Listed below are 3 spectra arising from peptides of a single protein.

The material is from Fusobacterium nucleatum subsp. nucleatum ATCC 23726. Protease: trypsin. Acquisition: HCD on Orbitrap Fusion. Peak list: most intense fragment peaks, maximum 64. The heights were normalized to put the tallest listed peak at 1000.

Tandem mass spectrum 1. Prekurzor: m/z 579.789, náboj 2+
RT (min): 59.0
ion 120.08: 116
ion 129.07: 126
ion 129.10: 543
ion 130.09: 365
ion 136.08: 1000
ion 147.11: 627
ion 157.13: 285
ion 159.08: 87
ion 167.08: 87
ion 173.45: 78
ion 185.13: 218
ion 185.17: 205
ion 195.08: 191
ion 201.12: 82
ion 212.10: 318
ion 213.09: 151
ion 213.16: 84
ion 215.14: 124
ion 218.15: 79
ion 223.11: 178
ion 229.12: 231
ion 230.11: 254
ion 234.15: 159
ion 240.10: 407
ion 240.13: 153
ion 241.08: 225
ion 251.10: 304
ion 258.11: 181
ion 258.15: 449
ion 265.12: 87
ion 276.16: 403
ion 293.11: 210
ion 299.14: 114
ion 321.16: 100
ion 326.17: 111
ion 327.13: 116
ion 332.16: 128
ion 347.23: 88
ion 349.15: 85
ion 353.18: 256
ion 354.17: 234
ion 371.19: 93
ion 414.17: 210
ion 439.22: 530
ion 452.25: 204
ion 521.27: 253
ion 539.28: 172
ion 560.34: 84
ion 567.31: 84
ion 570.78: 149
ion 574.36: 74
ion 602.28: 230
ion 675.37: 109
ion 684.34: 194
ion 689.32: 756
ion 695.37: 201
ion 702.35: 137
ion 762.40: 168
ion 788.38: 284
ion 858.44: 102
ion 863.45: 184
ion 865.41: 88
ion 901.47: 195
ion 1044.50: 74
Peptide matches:
* QELVSYYEK (99%)
Annotated peaks:
- 147.11: y1 +K
- 276.16: y2 +E
- 439.22: y3 +Y
- 602.28: y4 +Y
- 689.32: y5 +S
- 788.38: y6 +V
- 901.47: y7 +L
- 258.11: b2 +QE
- 371.19: b3 +L
- 129.10: y1-H2O
- 130.09: y1-NH3
- 258.15: y2-H2O
- 240.10: b2-H2O
- 241.08: b2-NH3
- 353.18: b3-H2O
- 354.17: b3-NH3
- 452.25: b4-H2O
- 539.28: b5-H2O
- 702.35: b6-H2O
- 865.41: b7-H2O
- 230.11: a2
- 570.78: precursor-H2O++
- 185.17: int LV-CO
- 213.16: int LV
- 223.11: int SY-CO
- 251.10: int SY
- 265.12: int YE-CO
- 293.11: int YE
- 299.14: int YY-CO
- 327.13: int YY
- 414.17: int SYY
- 136.08: imm(Y)
Likely interfering peptide: IDAYGAGYISK/2 at m/z 579.30, with b2 229.12, y2 234.15, y3 347.23, y5 567.31, y7 695.37, y8 858.44, y10 1044.50

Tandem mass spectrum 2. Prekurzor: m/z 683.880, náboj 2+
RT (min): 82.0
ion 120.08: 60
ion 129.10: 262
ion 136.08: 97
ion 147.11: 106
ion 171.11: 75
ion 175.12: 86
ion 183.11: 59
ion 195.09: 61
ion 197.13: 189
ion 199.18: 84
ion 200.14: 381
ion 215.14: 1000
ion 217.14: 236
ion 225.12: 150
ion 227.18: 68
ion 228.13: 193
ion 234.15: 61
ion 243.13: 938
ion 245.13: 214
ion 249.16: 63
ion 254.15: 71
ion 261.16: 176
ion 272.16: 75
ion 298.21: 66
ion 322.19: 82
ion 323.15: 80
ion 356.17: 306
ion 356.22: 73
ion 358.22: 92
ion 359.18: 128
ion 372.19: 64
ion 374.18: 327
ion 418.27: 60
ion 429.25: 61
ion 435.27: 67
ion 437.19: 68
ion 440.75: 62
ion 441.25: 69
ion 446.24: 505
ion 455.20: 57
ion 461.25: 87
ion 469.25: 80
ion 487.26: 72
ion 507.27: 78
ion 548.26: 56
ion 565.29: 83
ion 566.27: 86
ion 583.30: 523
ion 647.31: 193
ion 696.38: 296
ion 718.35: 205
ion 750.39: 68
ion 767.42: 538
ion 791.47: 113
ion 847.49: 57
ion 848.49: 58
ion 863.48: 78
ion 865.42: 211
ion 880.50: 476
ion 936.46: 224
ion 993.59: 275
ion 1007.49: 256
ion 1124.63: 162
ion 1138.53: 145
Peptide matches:
* ELMLLALHGQNK (99%)
Annotated peaks:
- 147.11: y1 +K
- 261.16: y2 +N
- 446.24: y4 +GQ
- 583.30: y5 +H
- 696.38: y6 +L
- 767.42: y7 +A
- 880.50: y8 +L
- 440.75: y8++
- 993.59: y9 +L
- 1124.63: y10 +M
- 243.13: b2 +EL
- 374.18: b3 +M
- 487.26: b4 +L
- 129.10: y1-H2O
- 372.19: y3-NH3
- 566.27: y5-NH3
- 750.39: y7-NH3
- 863.48: y8-NH3
- 225.12: b2-H2O
- 356.17: b3-H2O
- 469.25: b4-H2O
- 215.14: a2
- 195.09: int HG
- 199.18: int LL-CO
- 217.14: int LM-CO
- 227.18: int LL
- 245.13: int LM
- 298.21: int LLA
- 322.19: int ALH
- 323.15: int HGQ
- 358.22: int LML
- 429.25: int MLLA
- 435.27: int LALH
- 437.19: int HGQN
- 441.25: y8++ 13C

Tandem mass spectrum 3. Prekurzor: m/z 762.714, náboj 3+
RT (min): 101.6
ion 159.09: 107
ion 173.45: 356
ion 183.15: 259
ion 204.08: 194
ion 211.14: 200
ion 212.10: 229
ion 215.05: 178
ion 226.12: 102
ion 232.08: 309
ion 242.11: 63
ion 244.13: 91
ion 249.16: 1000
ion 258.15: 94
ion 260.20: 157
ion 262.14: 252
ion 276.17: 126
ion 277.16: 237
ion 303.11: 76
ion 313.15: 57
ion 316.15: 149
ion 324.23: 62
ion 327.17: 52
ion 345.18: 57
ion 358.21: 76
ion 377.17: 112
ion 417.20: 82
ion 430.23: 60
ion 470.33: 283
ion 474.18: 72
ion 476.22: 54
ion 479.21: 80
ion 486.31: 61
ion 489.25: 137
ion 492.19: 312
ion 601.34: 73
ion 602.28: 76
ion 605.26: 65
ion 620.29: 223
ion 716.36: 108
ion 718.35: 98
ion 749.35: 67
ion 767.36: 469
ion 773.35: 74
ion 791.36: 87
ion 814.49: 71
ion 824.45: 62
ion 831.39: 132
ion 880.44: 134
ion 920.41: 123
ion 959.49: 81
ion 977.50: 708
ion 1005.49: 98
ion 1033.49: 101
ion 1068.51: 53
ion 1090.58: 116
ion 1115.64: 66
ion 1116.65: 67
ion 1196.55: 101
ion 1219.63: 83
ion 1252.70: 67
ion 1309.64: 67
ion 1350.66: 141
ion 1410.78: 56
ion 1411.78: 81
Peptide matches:
* YLSDLTDKMELPIFKDDDK (99%)
Annotated peaks:
- 262.14: y2 +DK
- 377.17: y3 +D
- 492.19: y4 +D
- 620.29: y5 +K
- 767.36: y6 +F
- 880.44: y7 +I
- 977.50: y8 +P
- 489.25: y8++
- 1090.58: y9 +L
- 1219.63: y10 +E
- 1350.66: y11 +M
- 1005.49: y17++
- 277.16: b2 +YL
- 479.21: b4 +SD
- 1196.55: b10
- 1309.64: b11 +L
- 244.13: y2-H2O
- 474.18: y4-H2O
- 602.28: y5-H2O
- 749.35: y6-H2O
- 959.49: y8-H2O
- 249.16: a2
- 183.15: int LP-CO
- 211.14: int LP
- 276.17: int FK
- 316.15: int LSD
- 324.23: int LPI
- 327.17: int TDK-H2O
- 345.18: int TDK
- 358.21: int PIF
- 417.20: int SDLT
- 476.22: int TDKM
- 486.31: int PIFK
- 601.34: int PIFKD
- 716.36: int PIFKDD
Likely interfering peptide: AC(+57.02)ATTGVIVSAHTSLGTWPILK/3 at m/z 761.74, with b2 232.08, y2 260.20, b3 303.11, y4 470.33, y7 814.49, y10 1115.64, y11 1252.70, y13 1410.78

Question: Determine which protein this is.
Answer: DegT/DnrJ/EryC1/StrS aminotransferase family protein (HMPREF0397_1958, D5RFH3).

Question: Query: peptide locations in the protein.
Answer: ELMLLALHGQNK (232-243), QELVSYYEK (291-299), YLSDLTDKMELPIFKDDDK (300-318).

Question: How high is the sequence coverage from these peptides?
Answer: They cover 40 of 409 residues (10%).